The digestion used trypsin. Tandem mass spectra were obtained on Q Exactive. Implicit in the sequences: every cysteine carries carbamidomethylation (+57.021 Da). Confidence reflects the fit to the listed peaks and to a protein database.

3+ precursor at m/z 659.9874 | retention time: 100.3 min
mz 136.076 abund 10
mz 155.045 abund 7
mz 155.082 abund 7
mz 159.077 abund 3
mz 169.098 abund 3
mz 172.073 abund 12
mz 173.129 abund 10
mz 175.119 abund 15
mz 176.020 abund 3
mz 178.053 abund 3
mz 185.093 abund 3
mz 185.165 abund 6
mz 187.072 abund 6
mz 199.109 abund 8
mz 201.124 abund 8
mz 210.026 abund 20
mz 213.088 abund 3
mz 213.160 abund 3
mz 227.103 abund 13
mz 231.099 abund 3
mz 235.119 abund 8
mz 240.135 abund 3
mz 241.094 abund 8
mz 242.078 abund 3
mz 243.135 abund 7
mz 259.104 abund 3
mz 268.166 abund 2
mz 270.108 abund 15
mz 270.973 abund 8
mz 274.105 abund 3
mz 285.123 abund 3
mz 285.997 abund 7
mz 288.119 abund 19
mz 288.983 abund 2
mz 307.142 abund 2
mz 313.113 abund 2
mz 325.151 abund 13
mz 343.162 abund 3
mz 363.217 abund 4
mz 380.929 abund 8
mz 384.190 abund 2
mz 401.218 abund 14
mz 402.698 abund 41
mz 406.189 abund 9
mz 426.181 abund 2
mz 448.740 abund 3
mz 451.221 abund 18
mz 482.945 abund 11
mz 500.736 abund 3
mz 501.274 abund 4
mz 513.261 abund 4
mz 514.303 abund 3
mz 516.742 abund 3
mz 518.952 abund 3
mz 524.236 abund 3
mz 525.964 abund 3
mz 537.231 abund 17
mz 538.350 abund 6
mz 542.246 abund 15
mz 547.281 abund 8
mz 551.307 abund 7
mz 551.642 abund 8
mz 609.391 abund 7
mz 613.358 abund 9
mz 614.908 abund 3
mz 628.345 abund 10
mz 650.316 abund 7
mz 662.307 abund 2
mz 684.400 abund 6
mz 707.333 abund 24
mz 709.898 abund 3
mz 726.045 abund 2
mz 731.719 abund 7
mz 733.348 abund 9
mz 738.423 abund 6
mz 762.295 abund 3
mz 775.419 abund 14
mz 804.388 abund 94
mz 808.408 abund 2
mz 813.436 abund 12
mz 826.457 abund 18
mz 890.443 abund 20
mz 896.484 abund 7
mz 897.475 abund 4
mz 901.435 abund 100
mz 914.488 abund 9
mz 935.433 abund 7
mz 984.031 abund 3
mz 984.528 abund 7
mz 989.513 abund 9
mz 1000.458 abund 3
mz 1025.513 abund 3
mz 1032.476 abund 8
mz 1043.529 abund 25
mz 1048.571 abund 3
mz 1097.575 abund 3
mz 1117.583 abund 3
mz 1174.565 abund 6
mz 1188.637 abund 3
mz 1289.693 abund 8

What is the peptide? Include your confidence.
1) KEIEIAETEMPGLMACR	99%

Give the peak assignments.
- y7+, 804.388
- y7++, 402.698
- b9+, 1043.529
- y6+, 707.333
- y4+, 537.231
- y1+, 175.119
- b7+, 813.436
- b5+, 613.358
- b8+, 914.488
- y3+, 406.189
- b8-H2O+, 896.484
- y8+, 935.433
- y5+, 650.316
- b6+, 684.400
- b10+, 1174.565
- b9-H2O++, 513.261
- b9-H2O+, 1025.513
- b8-H2O++, 448.740
- b2-H2O+, 240.135
- internal-PGL, 268.166

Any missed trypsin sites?
Missed after K1; count 1.

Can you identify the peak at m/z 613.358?
Peak at m/z 613.358, assigned b5+: the first 5 residues (KEIEI), charge 1+.